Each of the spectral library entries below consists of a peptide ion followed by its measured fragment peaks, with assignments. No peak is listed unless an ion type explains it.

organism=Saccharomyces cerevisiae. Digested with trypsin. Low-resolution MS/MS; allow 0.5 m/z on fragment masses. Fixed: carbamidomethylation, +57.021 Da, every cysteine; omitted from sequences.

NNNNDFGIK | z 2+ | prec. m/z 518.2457
(229.13, 182) <b2>
(317.26, 312) <y3>
(326.15, 247) <b3-NH3>
(343.18, 182) <b3>
(464.33, 579) <y4>
(509.25, 121) <parent-H2O^2>
(579.35, 328) <y5>
(676.36, 140) <y6-NH3>
(693.39, 999) <y6>
(776.41, 161) <b7>
(790.41, 251) <y7-NH3>
(807.44, 943) <y7>
(808.44, 594) <y7 M+1>
(904.45, 420) <y8-NH3>
(921.48, 152) <y8>
Est. probability: 0.99

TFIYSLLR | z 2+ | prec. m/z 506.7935
(221.17, 210) <a2>
(249.17, 118) <b2>
(271.21, 30) <y2-NH3>
(362.25, 43) <b3>
(471.34, 27) <y4-NH3>
(488.36, 310) <y4>
(489.36, 88) <y4 M+1>
(634.41, 36) <y5-NH3>
(651.42, 999) <y5>
(652.40, 23) <y5 M+1>
(764.50, 650) <y6>
(765.50, 301) <y6 M+1>
(911.57, 65) <y7>
(912.57, 42) <y7 M+1>
Est. probability: 0.99